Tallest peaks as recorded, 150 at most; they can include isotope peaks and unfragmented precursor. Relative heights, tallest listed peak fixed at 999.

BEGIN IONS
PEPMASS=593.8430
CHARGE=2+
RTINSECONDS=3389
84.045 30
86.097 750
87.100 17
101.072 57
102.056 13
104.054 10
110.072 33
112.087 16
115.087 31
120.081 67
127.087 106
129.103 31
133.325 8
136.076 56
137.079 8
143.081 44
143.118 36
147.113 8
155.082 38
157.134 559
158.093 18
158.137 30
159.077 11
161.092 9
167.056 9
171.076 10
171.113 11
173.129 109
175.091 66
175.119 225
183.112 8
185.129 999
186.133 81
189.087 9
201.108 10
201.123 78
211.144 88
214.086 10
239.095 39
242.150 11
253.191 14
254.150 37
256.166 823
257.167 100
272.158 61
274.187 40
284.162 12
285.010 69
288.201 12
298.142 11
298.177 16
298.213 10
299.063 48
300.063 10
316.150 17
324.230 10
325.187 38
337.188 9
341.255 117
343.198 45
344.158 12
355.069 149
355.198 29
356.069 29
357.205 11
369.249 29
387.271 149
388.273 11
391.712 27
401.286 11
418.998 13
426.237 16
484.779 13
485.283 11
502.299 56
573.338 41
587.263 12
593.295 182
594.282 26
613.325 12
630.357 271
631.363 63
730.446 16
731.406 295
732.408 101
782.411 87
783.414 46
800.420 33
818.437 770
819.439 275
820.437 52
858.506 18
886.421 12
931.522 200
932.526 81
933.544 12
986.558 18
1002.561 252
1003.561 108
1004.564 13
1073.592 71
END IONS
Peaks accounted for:
y1 175.119
y2 274.187
y3 387.271
y4 502.299
y5 573.338
y6 630.357
y7 731.406
y8 818.437
y9 931.522
y10 1002.561
y11 1073.592
b2 185.129
b3 256.166
b4 369.249
b9 800.420
y1-NH3 158.093
y6-NH3 613.325
y7-H2O²⁺ 357.205
b9-H2O 782.411
a2 157.134
a4 341.255
int AA-CO 115.087
int AA 143.081
int TG 159.077
int ST-CO 161.092
int ST-H2O 171.076
int LS-CO 173.129
int LS-H2O 183.112
int ST 189.087
int LS 201.123
int ALS-H2O 254.150
int ALS 272.158
int AALS 343.198
imm L/I 86.097
imm R-NH3 112.087
imm L/I iso1 87.100
a2 iso1 158.137
b2 iso1 186.133
b3 iso1 257.167
y3 iso1 388.273
y6 iso1 631.363
y7 iso1 732.408
b9-H2O iso1 783.414
y8 iso1 819.439
y8 iso2 820.437
y9 iso1 932.526
y10 iso1 1003.561
y10 iso2 1004.564
Matches:
1. LAALSTGADIVR (prob. 99%)
Monoisotopic mass: 1185.6717 Da | Mass error: -0.2 ppm | Protein: Methionine synthase (B12-independent) (Pden_1355, A1B1R3) | Protein positions: 326-337 | Organism: Paracoccus denitrificans | Stretches of unproven order: none

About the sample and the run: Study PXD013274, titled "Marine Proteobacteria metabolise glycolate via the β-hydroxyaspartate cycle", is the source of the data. Source organism: Paracoccus denitrificans PD1222. Recorded for this sample: strain: PD1222; material: cells; time: mid-exponential phase; extract: SDS lysate, tryptic peptides (SP3). Digested with trypsin. Spectra from Q Exactive.